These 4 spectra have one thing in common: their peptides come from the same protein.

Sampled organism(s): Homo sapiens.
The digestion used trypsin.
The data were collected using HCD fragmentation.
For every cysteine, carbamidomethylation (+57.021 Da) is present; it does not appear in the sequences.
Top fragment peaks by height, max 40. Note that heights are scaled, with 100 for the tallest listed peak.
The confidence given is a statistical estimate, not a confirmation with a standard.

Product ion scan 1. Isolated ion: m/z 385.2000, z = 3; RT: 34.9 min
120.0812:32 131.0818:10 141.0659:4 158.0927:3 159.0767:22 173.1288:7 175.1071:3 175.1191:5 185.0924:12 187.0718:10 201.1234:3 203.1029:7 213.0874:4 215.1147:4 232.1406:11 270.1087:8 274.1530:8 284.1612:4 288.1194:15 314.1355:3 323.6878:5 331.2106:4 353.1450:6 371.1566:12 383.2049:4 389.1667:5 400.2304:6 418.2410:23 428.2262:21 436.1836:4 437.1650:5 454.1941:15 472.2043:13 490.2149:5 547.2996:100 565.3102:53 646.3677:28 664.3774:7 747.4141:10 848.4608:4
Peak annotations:
y(5)-H2O+	547.30
y(5)+	565.31
imm(F)	120.08
y(6)-H2O+	646.37
y(4)+	418.24
b(2)+	159.08
b(3)+	288.12
b(5)-H2O+	472.20
b(4)-H2O+	371.16
int. TT-H2O	185.09
y(2)+	232.14
int. GE	187.07
y(7)-H2O+	747.41
a(2)+	131.08
y(5)-H2O++	274.15
b(3)-H2O+	270.11
int. TT	203.10
y(6)+	664.38
int. TV-CO	173.13
y(4)-H2O+	400.23
b(5)+	490.21
y(6)-H2O++	323.69
y(1)+	175.12
b(4)+	389.17
y(8)-H2O+	848.46
b(2)-H2O+	141.07
y(2)-NH3+	215.11
y(3)+	331.21
int. TT-CO	175.11
y(1)-NH3+	158.09
int. TV	201.12
Peptide matches:
* TGETTVFSVGR | 99%

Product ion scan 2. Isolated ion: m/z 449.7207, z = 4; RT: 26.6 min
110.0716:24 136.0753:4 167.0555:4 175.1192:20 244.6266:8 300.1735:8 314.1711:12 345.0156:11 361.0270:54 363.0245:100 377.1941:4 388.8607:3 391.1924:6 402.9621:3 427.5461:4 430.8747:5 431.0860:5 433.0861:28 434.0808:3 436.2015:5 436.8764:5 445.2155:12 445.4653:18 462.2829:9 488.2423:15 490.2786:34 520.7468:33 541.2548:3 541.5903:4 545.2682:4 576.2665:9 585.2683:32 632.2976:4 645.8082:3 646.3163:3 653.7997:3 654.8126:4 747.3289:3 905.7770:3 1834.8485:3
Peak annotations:
b(4)+	490.28
y(9)++	520.75
y(10)++	585.27
imm(H)	110.07
y(1)+	175.12
p-NH3++++	445.47
y(4)+	488.24
b(5)++	314.17
p-H2O++++	445.22
y(10)-H2O++	576.27
a(4)+	462.28
y(4)++	244.63
y(3)+	391.19
y(11)+++	436.20
b(11)+++	436.88
b(3)+	377.19
b(14)+++ isotope	541.59
imm(Y)	136.08
y(6)+	632.30
b(11)++	654.81
b(11)-H2O++	645.81
b(14)+++	541.25
y(11)++	653.80
y(7)+	747.33
b(9)+++	388.86
Peptide matches:
* RYGLHEHRDGSPTDR | 99%

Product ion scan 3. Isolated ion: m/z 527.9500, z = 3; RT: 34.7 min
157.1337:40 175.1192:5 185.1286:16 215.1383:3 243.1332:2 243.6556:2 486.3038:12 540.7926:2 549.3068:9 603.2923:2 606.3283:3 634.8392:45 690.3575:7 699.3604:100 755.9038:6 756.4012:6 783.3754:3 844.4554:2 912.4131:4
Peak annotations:
y(13)++	699.36
y(12)++	634.84
a(2)+	157.13
b(2)+	185.13
y(4)+	486.30
y(10)++	549.31
y(13)-H2O++	690.36
y(14)++ isotope	756.40
y(14)++	755.90
y(1)+	175.12
y(11)++	606.33
int. TL	215.14
int. LE	243.13
y(10)-NH3++	540.79
y(8)+	844.46
y(4)++	243.66
Peptide matches:
* ALEGNPRASAEPTLR | 99%

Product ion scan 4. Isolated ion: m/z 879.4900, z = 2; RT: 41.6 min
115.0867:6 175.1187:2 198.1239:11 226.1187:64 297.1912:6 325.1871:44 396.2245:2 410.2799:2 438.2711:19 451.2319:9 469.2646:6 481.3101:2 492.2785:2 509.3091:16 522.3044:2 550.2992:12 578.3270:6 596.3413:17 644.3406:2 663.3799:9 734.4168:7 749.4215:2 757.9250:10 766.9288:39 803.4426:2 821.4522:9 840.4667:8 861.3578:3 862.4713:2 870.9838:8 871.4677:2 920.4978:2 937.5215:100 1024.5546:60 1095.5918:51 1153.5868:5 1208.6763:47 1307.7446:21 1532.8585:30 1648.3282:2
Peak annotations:
y(9)+	937.52
b(2)+	226.12
y(10)+	1024.55
y(11)+	1095.59
y(12)+	1208.68
int. PQV	325.19
y(15)++	766.93
y(15)+	1532.86
y(13)+	1307.74
int. PQVL	438.27
int. PQVLAS	596.34
int. PQVLA	509.31
b(5)+	550.30
a(2)+	198.12
y(15)-H2O++	757.93
b(8)+	821.45
b(6)+	663.38
b(4)+	451.23
y(8)+	840.47
b(7)+	734.42
y(9)++	469.26
a(5)+	522.30
b(8)-H2O+	803.44
y(9)-NH3+	920.50
y(1)+	175.12
Peptide matches:
* PQPQVLASPPVQNGGLR | 99%

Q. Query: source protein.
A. RELT-like protein 2 (RELL2, Q8NC24).

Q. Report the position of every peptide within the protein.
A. TGETTVFSVGR (158-168), RYGLHEHRDGSPTDR (177-191), PQPQVLASPPVQNGGLR (227-243), ALEGNPRASAEPTLR (251-265).

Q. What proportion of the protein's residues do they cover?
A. That is 58 of 303 residues, so 19%.